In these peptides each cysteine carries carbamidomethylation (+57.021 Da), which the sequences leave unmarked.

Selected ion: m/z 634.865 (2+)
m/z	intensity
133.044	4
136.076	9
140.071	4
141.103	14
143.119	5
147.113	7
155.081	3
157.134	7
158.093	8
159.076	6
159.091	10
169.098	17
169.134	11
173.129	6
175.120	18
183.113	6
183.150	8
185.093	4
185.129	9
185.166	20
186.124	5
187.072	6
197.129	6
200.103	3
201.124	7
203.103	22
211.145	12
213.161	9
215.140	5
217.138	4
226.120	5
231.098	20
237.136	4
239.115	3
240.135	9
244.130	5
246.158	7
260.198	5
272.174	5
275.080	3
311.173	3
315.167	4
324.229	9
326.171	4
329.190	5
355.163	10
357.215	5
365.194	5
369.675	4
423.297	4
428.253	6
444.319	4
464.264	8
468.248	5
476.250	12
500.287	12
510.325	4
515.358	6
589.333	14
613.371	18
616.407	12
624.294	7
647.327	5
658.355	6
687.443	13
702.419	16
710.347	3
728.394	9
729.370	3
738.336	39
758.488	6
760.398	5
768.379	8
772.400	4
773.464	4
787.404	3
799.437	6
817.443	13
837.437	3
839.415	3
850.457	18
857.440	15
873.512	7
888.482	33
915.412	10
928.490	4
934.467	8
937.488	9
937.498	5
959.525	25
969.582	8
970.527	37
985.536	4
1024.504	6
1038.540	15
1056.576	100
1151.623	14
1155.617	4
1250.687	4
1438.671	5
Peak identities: y10 (1056.576) | y8 (888.482) | y9 (959.525) | a2 (185.166) | y1 (175.120) | y6 (702.419) | y5 (589.333) | y7 (817.443) | y4 (476.250) | internal-PAAD (355.163) | internal-PAA (240.135) | b2 (213.161) | y1-NH3 (158.093) | y2 (246.158) | y7-H2O (799.437) | internal-PAADL (468.248)
Best hit: IVPAADLLTEAR
How sure: 0.99
Modified residues: none
Molecular formula: C56H97N15O18
Calculated monoisotopic mass: 1267.7136 Da
Cleavages seen: 9 of 11
From protein: Enoyl-CoA hydratase echA8 (echA2, A0ABY3YX28)
Position in protein: 190-201
Taxon: Streptomyces rimosus

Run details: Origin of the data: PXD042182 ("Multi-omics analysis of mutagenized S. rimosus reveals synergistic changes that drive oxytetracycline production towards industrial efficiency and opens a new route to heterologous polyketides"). The sample analysed here came from Streptomyces rimosus subsp. rimosus. Recorded for this sample: material: cells. Protein digestion was performed with trypsin. The instrument in this experiment was Q Exactive HF. These are deconvoluted peaks, so an ion of higher charge, the precursor included, can appear at its 1+ m/z.